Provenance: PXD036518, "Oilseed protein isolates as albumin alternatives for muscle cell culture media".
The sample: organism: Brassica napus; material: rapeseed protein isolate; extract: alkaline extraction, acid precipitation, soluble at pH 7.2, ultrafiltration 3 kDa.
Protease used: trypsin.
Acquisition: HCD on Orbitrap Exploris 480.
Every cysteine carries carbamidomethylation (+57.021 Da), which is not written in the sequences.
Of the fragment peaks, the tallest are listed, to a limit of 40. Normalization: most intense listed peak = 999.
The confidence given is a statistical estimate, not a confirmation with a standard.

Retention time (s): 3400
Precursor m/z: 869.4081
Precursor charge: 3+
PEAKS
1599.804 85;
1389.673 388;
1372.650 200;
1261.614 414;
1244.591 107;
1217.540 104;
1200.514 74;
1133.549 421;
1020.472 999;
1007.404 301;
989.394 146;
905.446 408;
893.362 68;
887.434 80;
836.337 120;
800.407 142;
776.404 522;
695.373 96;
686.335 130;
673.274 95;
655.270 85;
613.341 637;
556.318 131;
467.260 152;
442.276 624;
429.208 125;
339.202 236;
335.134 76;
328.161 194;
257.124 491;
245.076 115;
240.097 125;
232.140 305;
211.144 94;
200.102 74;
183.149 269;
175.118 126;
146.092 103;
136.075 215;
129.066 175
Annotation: 175.118 y1+ +R | 232.140 y2+ +G | 442.276 y4+ +PI | 556.318 y5+ +N | 613.341 y6+ +G | 776.404 y7+ +Y | 905.446 y8+ +E | 1020.472 y9+ +D | 1133.549 y10+ +L | 1261.614 y11+ +Q | 1389.673 y12+ +Q | 1599.804 y14+ +PI | 800.407 y14++ | 129.066 b2+ +GA | 257.124 b3+ +Q | 328.161 b4+ +A | 429.208 b5+ +T | 673.274 b7+ +DE | 836.337 b8+ +Y | 893.362 b9+ +G | 1007.404 b10+ +N | 1217.540 b12+ +PI | 887.434 y8-H2O+ | 1244.591 y11-NH3+ | 1372.650 y12-NH3+ | 686.335 y12-H2O++ | 240.097 b3-NH3+ | 655.270 b7-H2O+ | 989.394 b10-H2O+ | 1200.514 b12-NH3+ | 183.149 internal-PI-CO | 200.102 internal-AQ | 211.144 internal-PI | 245.076 internal-DE | 335.134 internal-YGN | 339.202 internal-PIQ | 467.260 internal-PIQQ | 695.373 internal-PIQQLD | 136.075 imm(Y)
Putative peptide: GAQATDEYGNPIQQLDEYGNPIGR, probability 0.99
Modified residues: none
Molecular formula: C111H168N32O41
Precursor error: -0.8 ppm
Matched intensity: 99%
Neutral mass: 2605.202 Da
Specificity: one end was not made by the enzyme
Order not shown by the fragments: G1-A2, D6-E7, P11-I12, P21-I22